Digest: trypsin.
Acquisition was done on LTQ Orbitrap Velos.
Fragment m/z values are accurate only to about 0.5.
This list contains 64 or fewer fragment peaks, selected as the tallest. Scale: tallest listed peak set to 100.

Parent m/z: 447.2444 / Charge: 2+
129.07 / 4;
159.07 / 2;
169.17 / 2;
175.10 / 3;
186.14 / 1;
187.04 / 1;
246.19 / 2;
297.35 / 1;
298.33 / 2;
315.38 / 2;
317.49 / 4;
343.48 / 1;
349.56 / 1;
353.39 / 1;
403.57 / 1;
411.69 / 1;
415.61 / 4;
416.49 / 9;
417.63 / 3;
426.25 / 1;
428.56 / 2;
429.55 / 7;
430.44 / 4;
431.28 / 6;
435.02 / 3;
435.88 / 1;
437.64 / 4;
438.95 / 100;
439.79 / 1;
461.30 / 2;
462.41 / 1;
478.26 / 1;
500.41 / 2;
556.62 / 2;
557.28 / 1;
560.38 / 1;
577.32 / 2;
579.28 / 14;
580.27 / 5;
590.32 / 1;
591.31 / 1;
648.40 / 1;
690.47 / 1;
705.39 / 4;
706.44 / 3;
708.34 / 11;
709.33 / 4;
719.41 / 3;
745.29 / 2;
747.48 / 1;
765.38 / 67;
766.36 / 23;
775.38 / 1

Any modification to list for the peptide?
None to report.

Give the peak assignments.
y7 765.38, y7 iso1 766.36, y5 579.28, y6 708.34, y4 416.49, y5 iso1 580.27, y6 iso1 709.33, y4 iso1 417.63, y1 175.10, b7 719.41, y2 246.19, b4-NH3 461.30

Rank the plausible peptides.
KGEYVAAR (prob. 99%)

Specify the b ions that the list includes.
b7.